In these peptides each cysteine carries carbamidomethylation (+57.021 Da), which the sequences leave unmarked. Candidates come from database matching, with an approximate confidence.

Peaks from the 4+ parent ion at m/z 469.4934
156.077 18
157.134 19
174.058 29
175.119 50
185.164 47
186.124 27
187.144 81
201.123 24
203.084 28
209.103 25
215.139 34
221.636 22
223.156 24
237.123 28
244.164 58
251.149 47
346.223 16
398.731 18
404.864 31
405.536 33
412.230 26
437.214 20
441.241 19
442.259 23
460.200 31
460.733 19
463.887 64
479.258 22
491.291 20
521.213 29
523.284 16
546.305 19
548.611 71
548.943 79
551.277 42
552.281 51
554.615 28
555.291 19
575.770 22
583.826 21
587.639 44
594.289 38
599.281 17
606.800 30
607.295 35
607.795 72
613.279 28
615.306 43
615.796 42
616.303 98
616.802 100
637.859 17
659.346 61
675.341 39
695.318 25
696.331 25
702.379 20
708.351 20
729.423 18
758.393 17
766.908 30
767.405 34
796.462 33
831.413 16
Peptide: HLLDDDGQGKPEKPPTK, probability 0.90
Calculated monoisotopic mass: 1873.9534 Da | Intensity explained: 15% | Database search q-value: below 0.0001 | Residues whose order the peaks leave open: H1-L2, L3-D4, G7-Q8, G9-K10, P11-K13, P14-K17
Assignments: 221.636: y4(2+) | 223.156: a2 | 251.149: b2 | 346.223: b3-H2O | 398.731: y7(2+) | 442.259: y4 | 479.258: b4 | 491.291: y9(2+) | 546.305: y10-H2O(2+) | 583.826: y11(2+) | 594.289: b5 | 708.351: b13-H2O(2+) | 796.462: y7

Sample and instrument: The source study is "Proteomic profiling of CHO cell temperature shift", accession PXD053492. The sample was prepared from Cricetulus griseus. The sample: strain: CHO-K1 (monoclonal antibody producing); material: cells; medium: SFM-II; treatment: temperature shift to 31 °C. Protease for the digest: trypsin. Instrument: Orbitrap Eclipse, HCD.